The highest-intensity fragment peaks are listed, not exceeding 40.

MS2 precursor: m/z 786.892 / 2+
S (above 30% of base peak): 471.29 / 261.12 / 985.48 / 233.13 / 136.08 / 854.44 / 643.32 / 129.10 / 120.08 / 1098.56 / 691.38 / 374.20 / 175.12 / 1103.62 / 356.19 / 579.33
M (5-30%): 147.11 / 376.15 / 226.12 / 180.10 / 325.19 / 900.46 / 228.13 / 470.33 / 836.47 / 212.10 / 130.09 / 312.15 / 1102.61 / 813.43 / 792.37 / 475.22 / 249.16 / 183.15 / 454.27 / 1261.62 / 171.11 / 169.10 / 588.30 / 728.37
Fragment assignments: {"y1 +K": 147.11, "y4 +PNL": 471.29, "y6 +GY": 691.38, "y7 +Y": 854.44, "y8 +M": 985.48, "y9 +I": 1098.56, "y10 +Y": 1261.62, "b3 +VDP": 312.15, "b4 +Y": 475.22, "b5 +I": 588.30, "y1-18": 129.10, "y1-17": 130.09, "y4-17": 454.27, "PNL internal": 325.19, "PYI internal": 374.20, "DPY internal": 376.15, "Y immonium": 136.08}
Sequence: VDPYIMYGYPNLK
Reliability: near certain, 99%
PTMs: none
Elemental formula: C75H109N15O20S
Monoisotopic mass: 1571.7694 Da
Share of listed intensity explained: 49%
Protein: Ribosomal protein L30 ferredoxin-like fold domain-containing protein (PCOR1465_LOCUS1359, A0A6T5UV82)

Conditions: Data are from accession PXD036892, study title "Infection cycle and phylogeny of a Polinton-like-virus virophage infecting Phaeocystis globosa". Conditions of this sample: method: Q Exactive HF. Protease for the digest: trypsin. For these spectra the fragmentation method was HCD.